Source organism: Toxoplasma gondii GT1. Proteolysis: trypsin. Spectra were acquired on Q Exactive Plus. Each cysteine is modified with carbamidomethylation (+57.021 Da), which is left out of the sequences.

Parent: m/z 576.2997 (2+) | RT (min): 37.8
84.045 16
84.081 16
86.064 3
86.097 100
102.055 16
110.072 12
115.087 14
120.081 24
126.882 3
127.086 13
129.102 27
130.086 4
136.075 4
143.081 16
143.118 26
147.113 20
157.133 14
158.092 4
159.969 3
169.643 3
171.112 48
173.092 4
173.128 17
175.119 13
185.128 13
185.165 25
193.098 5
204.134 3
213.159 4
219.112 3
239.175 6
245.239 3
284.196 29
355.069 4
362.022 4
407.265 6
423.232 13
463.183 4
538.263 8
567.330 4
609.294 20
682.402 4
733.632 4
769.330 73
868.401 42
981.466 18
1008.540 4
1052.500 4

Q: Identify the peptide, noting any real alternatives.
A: VALVCADTFR (prob. 0.99)

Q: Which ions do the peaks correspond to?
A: {"86.097": "imm L/I", "769.330": "y6", "171.112": "b2", "868.401": "y7", "284.196": "b3", "143.118": "a2", "185.165": "int. LV-CO", "120.081": "imm F", "609.294": "y5", "981.466": "y8", "157.133": "int. AL-CO", "175.119": "y1", "423.232": "y3", "185.128": "int. AL", "538.263": "y4", "1052.500": "y9", "158.092": "y1-NH3", "213.159": "int. LV"}

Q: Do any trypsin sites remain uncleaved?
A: No, none.